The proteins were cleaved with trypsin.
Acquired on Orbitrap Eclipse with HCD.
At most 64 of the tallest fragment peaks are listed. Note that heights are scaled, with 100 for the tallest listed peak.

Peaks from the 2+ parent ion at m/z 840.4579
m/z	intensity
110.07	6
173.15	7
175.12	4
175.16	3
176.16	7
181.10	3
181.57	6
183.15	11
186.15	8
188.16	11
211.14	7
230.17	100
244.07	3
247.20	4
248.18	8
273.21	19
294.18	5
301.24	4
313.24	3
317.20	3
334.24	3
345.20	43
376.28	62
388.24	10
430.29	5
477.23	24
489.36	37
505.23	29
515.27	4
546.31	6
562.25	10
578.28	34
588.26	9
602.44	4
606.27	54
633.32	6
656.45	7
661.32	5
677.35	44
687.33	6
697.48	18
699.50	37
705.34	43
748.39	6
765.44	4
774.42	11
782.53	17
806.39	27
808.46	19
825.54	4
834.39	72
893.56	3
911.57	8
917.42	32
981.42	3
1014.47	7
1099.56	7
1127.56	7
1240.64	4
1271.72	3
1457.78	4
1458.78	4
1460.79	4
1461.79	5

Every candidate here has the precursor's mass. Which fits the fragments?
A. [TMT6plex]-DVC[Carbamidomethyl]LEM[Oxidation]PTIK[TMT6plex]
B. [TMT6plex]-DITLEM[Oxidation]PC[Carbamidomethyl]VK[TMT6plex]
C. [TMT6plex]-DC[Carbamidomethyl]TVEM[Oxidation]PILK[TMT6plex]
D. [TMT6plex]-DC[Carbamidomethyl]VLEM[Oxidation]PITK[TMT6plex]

C - [TMT6plex]-DC[Carbamidomethyl]TVEM[Oxidation]PILK[TMT6plex]. The b and y ions that match come to 3 for A, 2 for B, 10 for C and 3 for D.

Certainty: high
Interpreted peaks: intact tag = 230.17, b5 = 834.39, y1 = 376.28, b3 = 606.27, a4 = 677.35, b1 = 345.20, b4 = 705.34, y2 = 489.36, y4 = 699.50, a3 = 578.28, b6-CH4SO = 917.42, b2 = 505.23, a5 = 806.39, a2 = 477.23, prec-CH4SO^2+ = 808.46, y5-CH4SO = 782.53, internal-PI-CO = 183.15, b3-H2O = 588.26, y6-CH4SO = 911.57, b8-CH4SO = 1127.56, b7-CH4SO = 1014.47, internal-PI = 211.14, b4-H2O = 687.33, b9-CH4SO = 1240.64, y3 = 602.44, a1 = 317.20, y9-CH4SO = 1271.72, b6 = 981.42